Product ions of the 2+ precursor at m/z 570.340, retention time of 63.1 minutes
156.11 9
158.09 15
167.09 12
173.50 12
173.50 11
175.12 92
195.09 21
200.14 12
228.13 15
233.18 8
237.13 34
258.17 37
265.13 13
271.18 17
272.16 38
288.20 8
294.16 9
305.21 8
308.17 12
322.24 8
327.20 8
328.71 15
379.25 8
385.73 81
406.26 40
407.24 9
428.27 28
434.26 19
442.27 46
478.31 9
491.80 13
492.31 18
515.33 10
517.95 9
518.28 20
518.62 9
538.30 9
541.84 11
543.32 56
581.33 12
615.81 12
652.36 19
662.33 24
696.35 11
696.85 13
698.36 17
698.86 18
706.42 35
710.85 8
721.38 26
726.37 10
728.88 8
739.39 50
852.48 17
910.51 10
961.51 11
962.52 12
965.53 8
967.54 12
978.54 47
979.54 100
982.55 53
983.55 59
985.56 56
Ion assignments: 175.12 y1, 288.20 y2, 706.42 y6, 434.26 b1, 581.33 b2, 652.36 b3, 739.39 b4, 852.48 b5, 158.09 y1-NH3, 271.18 y2-NH3, 721.38 b4-H2O, 406.26 a1, 305.21 intact tag
Best match: (+304.21)-EFASLIR
ID confidence: 99%
Runners-up: -
Theoretical neutral mass: 1138.6671 Da
Source protein: Transmembrane and coiled-coil domain family 2 (Tmcc2, D3ZE26)
Protein positions: 424-430
Species: Rattus norvegicus
Order taken from the database: none

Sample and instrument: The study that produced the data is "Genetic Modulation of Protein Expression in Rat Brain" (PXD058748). Sample source (organism): Rattus norvegicus. Experimental condition: material: whole brain. Protease for the digest: trypsin. Acquired on Orbitrap Fusion with HCD.